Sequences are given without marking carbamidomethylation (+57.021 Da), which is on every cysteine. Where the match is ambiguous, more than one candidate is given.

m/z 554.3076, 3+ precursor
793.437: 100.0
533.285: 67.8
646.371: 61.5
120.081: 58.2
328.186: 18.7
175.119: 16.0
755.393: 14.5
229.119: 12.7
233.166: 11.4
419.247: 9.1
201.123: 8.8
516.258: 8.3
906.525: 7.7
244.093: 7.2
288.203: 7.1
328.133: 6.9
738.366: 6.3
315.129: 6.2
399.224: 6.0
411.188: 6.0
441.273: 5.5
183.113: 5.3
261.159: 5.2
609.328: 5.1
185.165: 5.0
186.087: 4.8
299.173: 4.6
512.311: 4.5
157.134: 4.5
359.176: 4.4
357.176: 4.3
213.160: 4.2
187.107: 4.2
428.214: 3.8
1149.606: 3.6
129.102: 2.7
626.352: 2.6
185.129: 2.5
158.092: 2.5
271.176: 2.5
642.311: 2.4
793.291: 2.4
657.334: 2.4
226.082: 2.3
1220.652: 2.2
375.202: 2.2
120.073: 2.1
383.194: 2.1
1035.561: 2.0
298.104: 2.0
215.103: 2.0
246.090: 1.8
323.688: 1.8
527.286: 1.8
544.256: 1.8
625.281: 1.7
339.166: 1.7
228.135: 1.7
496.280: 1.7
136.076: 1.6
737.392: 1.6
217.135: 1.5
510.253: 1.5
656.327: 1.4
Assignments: {"175.119": "y1", "288.203": "y2", "419.247": "y3", "533.285": "y4", "646.371": "y5", "323.688": "y5 2+", "793.437": "y6", "906.525": "y7", "1035.561": "y8", "1149.606": "y9", "1220.652": "y10", "229.119": "b2", "328.186": "b3", "441.273": "b4", "512.311": "b5", "626.352": "b6", "755.393": "b7", "158.092": "y1-NH3", "271.176": "y2-NH3", "516.258": "y4-NH3", "609.328": "b6-NH3", "737.392": "b7-H2O", "738.366": "b7-NH3", "201.123": "a2", "157.134": "internal LA-CO", "185.129": "internal LA", "185.165": "internal VL-CO", "186.087": "internal AN", "187.107": "internal DV-CO", "213.160": "internal VL", "215.103": "internal DV", "226.082": "internal NE-H2O", "228.135": "internal IN", "233.166": "internal LF-CO", "244.093": "internal NE", "246.090": "internal NM", "261.159": "internal LF", "299.173": "internal LAN", "315.129": "internal ANE", "339.166": "internal NEL-H2O", "357.176": "internal NEL", "359.176": "internal INM", "375.202": "internal FIN", "399.224": "internal DVLA", "428.214": "internal LANE", "120.081": "imm(F)"}
Top candidate: LDVLANELFINMLR
Confidence in the match: confident, 99%
Runners-up: none
Formula: C75H125N19O21S | Share of listed intensity explained: 92% | Bond coverage: 12 of 13 | Protein match: Fructose-1,6-bisphosphatase isozyme 2 (NEMVEDRAFT_v1g172491, A7SNH7) | Protein positions: 70-83 | Organism: Nematostella vectensis | Measured neutral mass: 1659.901 Da | Residues whose order the peaks leave open: L1-D2

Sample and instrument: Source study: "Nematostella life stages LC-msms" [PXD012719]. The sample was sourced from Nematostella vectensis. The proteins were cleaved with trypsin. Instrument used: Q Exactive. Multiply charged fragments may be listed at their singly charged m/z, since the data were charge-deconvoluted.